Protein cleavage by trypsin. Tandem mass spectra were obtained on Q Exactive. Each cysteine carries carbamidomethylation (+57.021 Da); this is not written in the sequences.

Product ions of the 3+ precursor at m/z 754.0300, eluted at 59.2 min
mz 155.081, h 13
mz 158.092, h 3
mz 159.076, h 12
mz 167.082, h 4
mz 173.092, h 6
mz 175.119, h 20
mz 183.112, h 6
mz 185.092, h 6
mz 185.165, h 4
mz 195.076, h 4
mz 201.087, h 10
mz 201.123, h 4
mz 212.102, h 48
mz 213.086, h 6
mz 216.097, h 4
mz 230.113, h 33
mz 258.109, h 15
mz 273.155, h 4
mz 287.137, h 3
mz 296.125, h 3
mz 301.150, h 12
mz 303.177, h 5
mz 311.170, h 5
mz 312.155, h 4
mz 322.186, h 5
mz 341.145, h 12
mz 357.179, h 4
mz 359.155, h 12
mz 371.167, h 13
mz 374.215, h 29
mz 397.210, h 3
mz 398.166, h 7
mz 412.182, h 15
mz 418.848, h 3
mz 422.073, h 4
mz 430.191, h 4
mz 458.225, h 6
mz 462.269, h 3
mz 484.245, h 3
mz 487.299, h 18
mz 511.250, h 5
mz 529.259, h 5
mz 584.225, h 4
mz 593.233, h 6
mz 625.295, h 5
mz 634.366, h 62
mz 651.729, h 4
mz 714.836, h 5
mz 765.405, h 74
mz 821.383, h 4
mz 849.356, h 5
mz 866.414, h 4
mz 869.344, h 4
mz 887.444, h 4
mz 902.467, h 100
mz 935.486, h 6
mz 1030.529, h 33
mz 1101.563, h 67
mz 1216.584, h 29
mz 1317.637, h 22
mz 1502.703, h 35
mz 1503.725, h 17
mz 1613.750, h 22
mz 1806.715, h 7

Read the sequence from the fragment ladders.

The precursor sits at m/z 754.0300 with charge 3+, so the neutral mass is 2259.068 Da.

From the C-terminus, the y series, with water plus one proton (19.018) as its origin:
y1 175.119: +156.101 = R
y2 303.177: +128.058 = Q
y3 374.215: +71.038 = A
y4 487.299: +113.084 = L/I
y5 634.366: +147.067 = F
y6 765.405: +131.039 = M
y7 902.467: +137.062 = H
y8 1030.529: +128.062 = Q
y9 1101.563: +71.034 = A
y10 1216.584: +115.021 = D
y11 1317.637: +101.053 = T
y13 1502.703: +185.066 = possibly A + N, or G + Q (order not shown)
How far from the last y ion to MH+? 757.37 = residues left unassigned

b ladder (N-terminus first), start = proton (1.007):
b2 173.092: +172.085 = possibly A + T (order not shown)
b3 230.113: +57.021 = G
b4 301.150: +71.037 = A
b5 430.191: +129.041 = E
b6 529.259: +99.068 = V

Across the two ladders, b 529.259 to the complement of y 1502.703: 229.12 = possibly Q + T (order not shown)

Sequence with mass gaps: <172.085>GAEV<229.12><185.066>TDAQHMFLAQR. Any L could be I.

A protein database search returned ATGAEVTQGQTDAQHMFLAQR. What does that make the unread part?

172.085 = AT (calculated 172.085)
229.12 = TQ (calculated 229.106)
185.066 = GQ (calculated 185.080)
The peptide's calculated mass is 2259.070 Da.

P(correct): 99%
Fragment assignments: b2-H2O (155.081), y1-NH3 (158.092), TG internal (159.076), b2 (173.092), y1 (175.119), VT-H2O internal (183.112), AE internal (201.087), VT internal (201.123), b3-H2O (212.102), b3 (230.113), GAE internal (258.109), a4 (273.155), TQG internal (287.137), b4 (301.150), y2 (303.177), GAEV internal (357.179), TGAE internal (359.155), y3 (374.215), b5-H2O (412.182), b5 (430.191), EVTQ internal (458.225), y4 (487.299), b6-H2O (511.250), b6 (529.259), y5 (634.366), y12-NH3++ (714.836), y6 (765.405), y15++ (866.414), y7 (902.467), y8 (1030.529), y9 (1101.563), y10 (1216.584), y11 (1317.637), y13 (1502.703), y14-NH3 (1613.750)